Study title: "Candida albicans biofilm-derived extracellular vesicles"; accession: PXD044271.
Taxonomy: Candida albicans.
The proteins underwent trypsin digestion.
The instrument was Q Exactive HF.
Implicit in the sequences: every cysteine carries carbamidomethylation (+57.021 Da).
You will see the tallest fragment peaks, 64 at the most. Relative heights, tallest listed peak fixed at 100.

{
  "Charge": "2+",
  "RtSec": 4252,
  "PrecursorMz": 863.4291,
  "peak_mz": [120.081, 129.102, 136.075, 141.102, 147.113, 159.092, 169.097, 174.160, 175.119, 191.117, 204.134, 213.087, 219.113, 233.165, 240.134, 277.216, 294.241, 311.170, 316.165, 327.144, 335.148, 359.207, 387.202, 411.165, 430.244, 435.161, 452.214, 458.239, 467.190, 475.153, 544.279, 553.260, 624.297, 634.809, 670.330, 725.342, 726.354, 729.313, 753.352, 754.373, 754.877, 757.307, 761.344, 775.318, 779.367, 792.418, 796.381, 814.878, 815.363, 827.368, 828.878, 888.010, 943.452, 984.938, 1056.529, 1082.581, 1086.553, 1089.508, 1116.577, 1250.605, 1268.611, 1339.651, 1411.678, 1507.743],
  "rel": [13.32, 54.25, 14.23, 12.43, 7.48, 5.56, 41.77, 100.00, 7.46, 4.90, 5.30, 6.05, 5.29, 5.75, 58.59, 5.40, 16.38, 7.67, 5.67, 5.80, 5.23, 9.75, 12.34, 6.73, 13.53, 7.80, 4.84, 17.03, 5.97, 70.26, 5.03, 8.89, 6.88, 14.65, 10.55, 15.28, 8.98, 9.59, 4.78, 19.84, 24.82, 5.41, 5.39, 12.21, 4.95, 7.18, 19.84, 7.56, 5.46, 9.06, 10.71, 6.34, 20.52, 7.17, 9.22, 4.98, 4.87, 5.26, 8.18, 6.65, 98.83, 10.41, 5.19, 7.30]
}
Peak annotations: 147.113 is y1 +K, 204.134 is y2 +G, 553.260 is y5 +SFD, 624.297 is y6 +A, 725.342 is y7 +T, 796.381 is y8 +A, 943.452 is y9 +F, 1056.529 is y10 +I, 1268.611 is y12 +PD, 634.809 is y12++, 1339.651 is y13 +A, 1507.743 is y15 +PA, 754.373 is y15++, 219.113 is b2 +FA, 316.165 is b3 +P, 387.202 is b4 +A, 458.239 is b5 +A, 129.102 is y1-H2O, 1250.605 is y12-H2O, 191.117 is a2, 359.207 is a4, 430.244 is a5, 240.134 is int. APA, 311.170 is int. APAA, 452.214 is int. PAAPD, 544.279 is int. PDIFA, 120.081 is imm(F), 754.877 is y15++ M+1
Likeliest peptide: FAPAAPDIFATASFDGK
Probability: 99%
Modified residues: none
Molecular formula: C81H116N18O24
Error: +1.5 ppm
Intensity explained: 51%
Cleavages seen: 12 of 16
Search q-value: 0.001
Protein: Protein transport protein SEC31 (PGA63, Q5AAU3)
Position in protein: 309-325
Species: Candida albicans